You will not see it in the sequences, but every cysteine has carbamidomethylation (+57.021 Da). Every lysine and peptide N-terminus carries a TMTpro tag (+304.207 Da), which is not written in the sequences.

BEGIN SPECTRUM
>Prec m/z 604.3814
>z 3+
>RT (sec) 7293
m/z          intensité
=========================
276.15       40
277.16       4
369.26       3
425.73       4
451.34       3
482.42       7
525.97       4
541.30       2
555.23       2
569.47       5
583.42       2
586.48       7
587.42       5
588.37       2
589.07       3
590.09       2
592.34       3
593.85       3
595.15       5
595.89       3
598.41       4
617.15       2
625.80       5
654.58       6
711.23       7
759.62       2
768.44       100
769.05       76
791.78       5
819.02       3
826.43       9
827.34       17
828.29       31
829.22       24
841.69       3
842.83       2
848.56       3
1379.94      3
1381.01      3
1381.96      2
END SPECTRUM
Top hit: KLLSSLGIDTR
Match confidence: 0.99
Chemical formula: C68[13C]14H145N17[15N]4O23; Mass error: +2.8 ppm; Share of listed intensity explained: 45%; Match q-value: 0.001; Organism: Homo sapiens; Order not fixed by the main ion series: none
Fragment annotation: b9^2 = 768.44 | y2 = 276.15 | b3^2 = 482.42 | b8^2 = 711.23 | b7^2 = 654.58 | b5^2 = 569.47 | b6^2 = 625.80 | b4^2 = 525.97 | b2^2 = 425.73 | b10^2 = 819.02 | b1^2 = 369.26 | y8 = 848.56 | b9-H2O^2 = 759.62

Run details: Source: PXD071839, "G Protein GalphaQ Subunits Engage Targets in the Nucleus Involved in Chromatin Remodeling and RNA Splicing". Organism(s): Homo sapiens. Sample conditions: strain: HEK293A; material: cells; extract: streptavidin pulldown of biotinylated proteins; multiplexed conditions: Galphaq(Q209L)-TurboID, Galphaq(wild type)-TurboID, TurboID-CaaX control. Protease used: trypsin. Which instrument and fragmentation? Orbitrap Fusion and CID. The fragment scans are low resolution (about ±0.5 m/z).